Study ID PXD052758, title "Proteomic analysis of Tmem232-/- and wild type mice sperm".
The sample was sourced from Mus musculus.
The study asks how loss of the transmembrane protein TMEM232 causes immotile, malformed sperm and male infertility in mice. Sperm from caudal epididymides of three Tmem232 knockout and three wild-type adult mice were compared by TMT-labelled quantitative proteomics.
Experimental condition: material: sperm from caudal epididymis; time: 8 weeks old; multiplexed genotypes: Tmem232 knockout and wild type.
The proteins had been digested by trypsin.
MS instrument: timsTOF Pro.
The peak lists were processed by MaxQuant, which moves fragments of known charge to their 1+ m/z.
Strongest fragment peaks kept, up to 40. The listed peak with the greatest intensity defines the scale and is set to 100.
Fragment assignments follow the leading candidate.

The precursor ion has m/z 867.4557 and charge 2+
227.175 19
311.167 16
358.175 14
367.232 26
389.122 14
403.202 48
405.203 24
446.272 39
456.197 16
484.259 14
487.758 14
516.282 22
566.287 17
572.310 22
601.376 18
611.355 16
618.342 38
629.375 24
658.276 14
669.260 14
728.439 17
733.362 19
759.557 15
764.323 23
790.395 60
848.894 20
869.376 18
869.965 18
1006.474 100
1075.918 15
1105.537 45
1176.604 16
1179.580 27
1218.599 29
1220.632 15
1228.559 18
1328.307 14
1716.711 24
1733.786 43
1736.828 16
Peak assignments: 618.342 is y5; 733.362 is y6; 790.395 is y7; 1006.474 is y9; 1105.537 is y10; 1218.599 is y11; 227.175 is b2; 516.282 is b5; 629.375 is b6; 728.439 is b7; 367.232 is b4-18; 611.355 is b6-18; 601.376 is a6; 403.202 is int LSAM
Proposed sequence: LLSAMLVSEGDLTEQK [90%]
Mods: none
Chemical formula: C74H128N18O27S
Theoretical neutral mass: 1732.8917 Da
Precursor error: +3.0 ppm
Protein match: Sister chromatid cohesion protein PDS5 homolog A (Pds5a, Q6A026)
Observed mass: 1732.897 Da
Order taken from the database: S3-M5, S8-E9, L12-K16